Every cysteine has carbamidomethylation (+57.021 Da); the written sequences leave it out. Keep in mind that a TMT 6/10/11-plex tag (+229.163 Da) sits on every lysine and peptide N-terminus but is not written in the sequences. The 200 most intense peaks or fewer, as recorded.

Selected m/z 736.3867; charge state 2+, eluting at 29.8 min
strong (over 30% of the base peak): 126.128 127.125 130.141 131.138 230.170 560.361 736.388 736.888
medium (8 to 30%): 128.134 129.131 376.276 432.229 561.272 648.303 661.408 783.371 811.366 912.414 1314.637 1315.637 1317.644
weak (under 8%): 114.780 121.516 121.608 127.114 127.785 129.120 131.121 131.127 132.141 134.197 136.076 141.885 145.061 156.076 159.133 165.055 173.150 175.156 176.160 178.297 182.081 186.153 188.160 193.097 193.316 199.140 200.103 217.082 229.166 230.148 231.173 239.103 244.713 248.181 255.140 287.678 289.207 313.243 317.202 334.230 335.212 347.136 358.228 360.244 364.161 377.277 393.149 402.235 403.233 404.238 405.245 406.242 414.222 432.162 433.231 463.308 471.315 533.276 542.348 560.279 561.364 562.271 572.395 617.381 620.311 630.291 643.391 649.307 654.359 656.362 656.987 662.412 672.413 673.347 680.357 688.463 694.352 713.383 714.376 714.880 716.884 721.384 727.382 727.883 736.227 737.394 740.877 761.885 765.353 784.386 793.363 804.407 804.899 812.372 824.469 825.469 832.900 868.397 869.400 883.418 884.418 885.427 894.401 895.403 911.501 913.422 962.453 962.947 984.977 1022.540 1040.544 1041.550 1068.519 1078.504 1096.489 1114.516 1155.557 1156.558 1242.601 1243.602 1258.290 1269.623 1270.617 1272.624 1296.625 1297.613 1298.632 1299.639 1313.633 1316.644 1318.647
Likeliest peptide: SDESYTPSK
Certainty: secure
Modified residues: only the fixed ones
Formula: C58[13C]8H104N12[15N]2O23
Order not shown by the fragments: none
Fragment assignments: reporter (126.128); reporter (127.125); reporter (128.134); reporter (129.131); reporter (130.141); reporter (131.138); reporter 13C (132.141); imm Y (136.076); int(ES) (217.082); whole tag (230.170); whole tag 13C (231.173); a1 (289.207); b1 (317.202); y1 (376.276); y1 13C (377.277); b2-18 (414.222); b2 (432.229); b2 13C (433.231); y2 (463.308); a3 (533.276); y3-18 (542.348); y3 (560.361); b3 (561.272); y3 13C (561.364); b3 13C (562.271); a4 (620.311); b4-18 (630.291); y4-18 (643.391); b4 (648.303); b4 13C (649.307); y4 (661.408); y4 13C (662.412); precursor-18^2+ (727.382); precursor-18^2+ 13C (727.883); precursor^2+ (736.388); precursor^2+ 13C (736.888); precursor^2+ 13C2 (737.394); a5 (783.371); b5-18 (793.363); b5 (811.366); b5 13C (812.372); y5 (824.469); y5 13C (825.469); a6 (884.418); a6 13C (885.427); b6-18 (894.401); b6-18 13C (895.403); y6 (911.501); b6 (912.414); b6 13C (913.422); y7-18 (1022.540); y7 (1040.544); y7 13C (1041.550); b8 (1096.489)

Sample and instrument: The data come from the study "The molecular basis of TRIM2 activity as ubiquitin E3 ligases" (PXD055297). The study covers Homo sapiens and Mus musculus. Sample conditions: method: TMT isobaric labelling, high pH reversed-phase fractionation, nanoLC-MS/MS DDA; fraction: fraction 7. Proteins were cut into peptides with trypsin. Spectra were acquired by HCD fragmentation.